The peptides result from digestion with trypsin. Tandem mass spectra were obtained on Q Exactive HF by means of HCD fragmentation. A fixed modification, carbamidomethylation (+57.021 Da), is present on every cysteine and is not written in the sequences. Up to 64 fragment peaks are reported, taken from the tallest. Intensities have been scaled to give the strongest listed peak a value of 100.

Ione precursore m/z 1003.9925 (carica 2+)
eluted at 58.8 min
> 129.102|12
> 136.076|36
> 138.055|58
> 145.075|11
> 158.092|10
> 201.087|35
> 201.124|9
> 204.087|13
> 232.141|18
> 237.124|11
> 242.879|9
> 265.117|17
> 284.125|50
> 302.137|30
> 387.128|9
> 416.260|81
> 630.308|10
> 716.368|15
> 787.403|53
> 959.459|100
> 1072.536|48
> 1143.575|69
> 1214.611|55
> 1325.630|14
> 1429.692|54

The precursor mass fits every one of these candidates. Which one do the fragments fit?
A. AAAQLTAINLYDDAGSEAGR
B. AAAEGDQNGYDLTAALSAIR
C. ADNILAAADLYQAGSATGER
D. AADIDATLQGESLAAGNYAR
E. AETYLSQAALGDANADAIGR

E

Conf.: secure
Peak assignments: 136.076 [immonium Y], 158.092 [y1-NH3], 201.087 [b2], 201.124 [int(LS)], 232.141 [y2], 237.124 [int(TY-CO)], 265.117 [int(TY)], 284.125 [b3-H2O], 302.137 [b3], 416.260 [y4], 716.368 [y7], 787.403 [y8], 959.459 [y10], 1072.536 [y11], 1143.575 [y12], 1214.611 [y13], 1325.630 [y14-NH3], 1429.692 [y15]